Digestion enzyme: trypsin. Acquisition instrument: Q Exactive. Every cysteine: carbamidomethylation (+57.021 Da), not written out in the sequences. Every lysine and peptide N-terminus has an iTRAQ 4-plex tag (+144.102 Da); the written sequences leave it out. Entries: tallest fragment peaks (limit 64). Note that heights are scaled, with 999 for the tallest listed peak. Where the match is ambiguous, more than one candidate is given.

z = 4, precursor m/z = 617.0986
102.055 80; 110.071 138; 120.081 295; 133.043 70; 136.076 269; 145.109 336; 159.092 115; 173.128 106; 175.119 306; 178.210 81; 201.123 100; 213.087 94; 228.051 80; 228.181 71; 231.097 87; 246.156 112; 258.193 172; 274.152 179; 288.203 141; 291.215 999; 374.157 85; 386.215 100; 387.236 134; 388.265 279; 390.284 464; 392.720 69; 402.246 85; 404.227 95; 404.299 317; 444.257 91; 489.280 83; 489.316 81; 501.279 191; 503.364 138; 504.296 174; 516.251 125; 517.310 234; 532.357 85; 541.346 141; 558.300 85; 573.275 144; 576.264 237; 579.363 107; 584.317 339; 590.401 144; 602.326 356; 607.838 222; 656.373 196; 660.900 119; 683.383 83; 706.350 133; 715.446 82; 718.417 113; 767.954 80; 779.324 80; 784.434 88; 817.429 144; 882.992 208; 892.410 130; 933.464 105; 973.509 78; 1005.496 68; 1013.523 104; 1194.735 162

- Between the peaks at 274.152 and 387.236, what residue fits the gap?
  Spacing 113.084 -> leucine or isoleucine (L/I), residue mass 113.084.

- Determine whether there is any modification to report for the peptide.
  None.

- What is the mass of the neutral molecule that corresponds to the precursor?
  Taking the proton mass 1.00728 off the m/z and then multiplying by 4 gives 2464.365 Da.

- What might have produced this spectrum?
  ELNTVTEVDKTDLESLVK
Confidence in the match: 0.99
Other candidates: none close

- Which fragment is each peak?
  102.06: imm(E), 145.11: tag ion, 246.16: a1+, 274.15: b1+, 291.22: y1+, 387.24: b2+, 390.28: y2+, 489.28: internal DKT, 501.28: b3+, 503.36: y3+, 584.32: b4-H2O+, 590.40: y4+, 602.33: b4+, 660.90: y9++, 683.38: b5-H2O+, 718.42: y10++, 767.95: y11++, 784.43: b6-H2O+, 817.43: b12++, 882.99: y13++, 1013.52: b8-NH3+